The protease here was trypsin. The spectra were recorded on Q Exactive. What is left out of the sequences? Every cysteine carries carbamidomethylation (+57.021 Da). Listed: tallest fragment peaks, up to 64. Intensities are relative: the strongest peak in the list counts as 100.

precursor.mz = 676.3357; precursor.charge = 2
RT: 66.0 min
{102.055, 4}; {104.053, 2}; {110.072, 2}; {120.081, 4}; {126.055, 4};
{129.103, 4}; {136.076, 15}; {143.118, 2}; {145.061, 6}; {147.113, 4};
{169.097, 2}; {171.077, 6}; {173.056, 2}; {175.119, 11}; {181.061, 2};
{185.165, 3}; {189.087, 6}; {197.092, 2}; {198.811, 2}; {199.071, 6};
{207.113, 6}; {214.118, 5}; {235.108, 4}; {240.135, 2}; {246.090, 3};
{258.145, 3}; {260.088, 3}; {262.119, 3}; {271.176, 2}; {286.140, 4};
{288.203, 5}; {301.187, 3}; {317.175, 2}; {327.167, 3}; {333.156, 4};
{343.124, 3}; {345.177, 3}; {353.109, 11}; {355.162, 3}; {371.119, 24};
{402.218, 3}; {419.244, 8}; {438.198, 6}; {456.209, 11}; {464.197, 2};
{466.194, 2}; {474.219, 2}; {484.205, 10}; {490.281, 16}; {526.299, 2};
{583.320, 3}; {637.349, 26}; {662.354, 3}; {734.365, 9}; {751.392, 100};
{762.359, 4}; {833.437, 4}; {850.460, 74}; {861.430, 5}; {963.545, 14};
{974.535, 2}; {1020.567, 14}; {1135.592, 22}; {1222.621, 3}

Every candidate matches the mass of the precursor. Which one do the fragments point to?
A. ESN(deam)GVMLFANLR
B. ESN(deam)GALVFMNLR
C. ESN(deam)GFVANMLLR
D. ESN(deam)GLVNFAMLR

D, that is, ESN(deam)GLVNFAMLR. The matched b and y ions number 6 for A, 6 for B, 6 for C and 11 for D.

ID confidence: 99%
Fragment assignments: 175.119 is y1 +R, 288.203 is y2 +L, 419.244 is y3 +M, 490.281 is y4 +A, 637.349 is y5 +F, 751.392 is y6 +N, 850.460 is y7 +V, 963.545 is y8 +L, 1020.567 is y9 +G, 1135.592 is y10 +N(deam), 1222.621 is y11 +S, 271.176 is y2-NH3, 402.218 is y3-NH3, 734.365 is y6-NH3, 833.437 is y7-NH3, 199.071 is b2-H2O, 371.119 is b4-H2O, 484.205 is b5-H2O, 102.055 is a1, 189.087 is a2, 145.061 is internal N(deam)G-CO, 173.056 is internal N(deam)G, 214.118 is internal VN, 260.088 is internal SN(deam)G, 262.119 is internal NF, 286.140 is internal N(deam)GL, 333.156 is internal NFA, 464.197 is internal NFAM, 104.053 is Imm-M, 120.081 is Imm-F